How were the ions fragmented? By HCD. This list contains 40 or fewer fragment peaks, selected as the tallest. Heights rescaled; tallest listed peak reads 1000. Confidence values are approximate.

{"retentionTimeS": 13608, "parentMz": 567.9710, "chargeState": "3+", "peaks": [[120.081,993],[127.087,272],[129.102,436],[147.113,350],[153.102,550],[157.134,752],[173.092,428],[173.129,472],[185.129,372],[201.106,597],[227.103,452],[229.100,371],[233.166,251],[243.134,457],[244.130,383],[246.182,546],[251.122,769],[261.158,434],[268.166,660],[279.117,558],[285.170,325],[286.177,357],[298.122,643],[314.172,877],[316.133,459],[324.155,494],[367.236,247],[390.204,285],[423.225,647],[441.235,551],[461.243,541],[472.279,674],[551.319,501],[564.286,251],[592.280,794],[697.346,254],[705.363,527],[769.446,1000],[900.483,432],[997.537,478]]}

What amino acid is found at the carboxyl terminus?
K = lysine.

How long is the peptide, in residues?
A total of 15 residues.

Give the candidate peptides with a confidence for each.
{"MFLEAIPMSIPPEVK": "confident, 99%"}

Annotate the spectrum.
m/z 769.446: y7
m/z 120.081: imm F
m/z 314.172: int. LEA
m/z 592.280: b5
m/z 251.122: a2
m/z 472.279: y4
m/z 423.225: int. PPEV
m/z 298.122: int. PMS-18
m/z 279.117: b2
m/z 246.182: y2
m/z 461.243: int. FLEA
m/z 705.363: b6
m/z 551.319: y5-18
m/z 324.155: int. PPE
m/z 997.537: y9
m/z 316.133: int. PMS
m/z 129.102: y1-18
m/z 900.483: y8
m/z 147.113: y1
m/z 285.170: y5^2
m/z 390.204: int. FLE
m/z 564.286: a5

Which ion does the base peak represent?
Ion y7 is the peak at m/z 769.446: the last 7 residues (SIPPEVK), charge 1+.

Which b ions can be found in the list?
b2, b5 and b6.